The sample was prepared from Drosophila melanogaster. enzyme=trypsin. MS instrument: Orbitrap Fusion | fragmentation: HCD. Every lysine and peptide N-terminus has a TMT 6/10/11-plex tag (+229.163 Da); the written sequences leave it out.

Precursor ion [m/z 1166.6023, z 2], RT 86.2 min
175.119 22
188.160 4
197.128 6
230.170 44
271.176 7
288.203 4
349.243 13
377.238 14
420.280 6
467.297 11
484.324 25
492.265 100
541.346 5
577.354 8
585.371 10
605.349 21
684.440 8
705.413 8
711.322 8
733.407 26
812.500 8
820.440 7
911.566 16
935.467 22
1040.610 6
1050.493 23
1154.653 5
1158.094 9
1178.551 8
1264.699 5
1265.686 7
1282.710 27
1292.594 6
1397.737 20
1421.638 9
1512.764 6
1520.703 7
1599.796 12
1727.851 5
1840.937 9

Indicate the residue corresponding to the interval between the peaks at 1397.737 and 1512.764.
The gap amounts to 115.027; the matching residue is aspartate (D) at residue mass 115.027.

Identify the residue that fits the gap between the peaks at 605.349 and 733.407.
The residue mass of glutamine (Q) is 128.059, which matches the gap of 128.058.

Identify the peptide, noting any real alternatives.
FDIQSDDQNEVQVTPVLR (99%)

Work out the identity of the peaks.
y1 at 175.12; internal PV at 197.13; intact tag at 230.17; y2-NH3 at 271.18; y2 at 288.20; a1 at 349.24; b1 at 377.24; y4-NH3 at 467.30; y4 at 484.32; b2 at 492.27; a3 at 577.35; y5 at 585.37; b3 at 605.35; y6 at 684.44; a4 at 705.41; b4 at 733.41; y7 at 812.50; b5 at 820.44; y8 at 911.57; b6 at 935.47; y9 at 1040.61; b7 at 1050.49; y10 at 1154.65; precursor-NH3^2+ at 1158.09; b8 at 1178.55; y11-H2O at 1264.70; y11-NH3 at 1265.69; y11 at 1282.71; b9 at 1292.59; y12 at 1397.74; b10 at 1421.64; y13 at 1512.76; b11 at 1520.70; y14 at 1599.80; y15 at 1727.85; y16 at 1840.94

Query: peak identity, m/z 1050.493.
m/z 1050.493 = b7; the first 7 residues (FDIQSDD), charge 1+.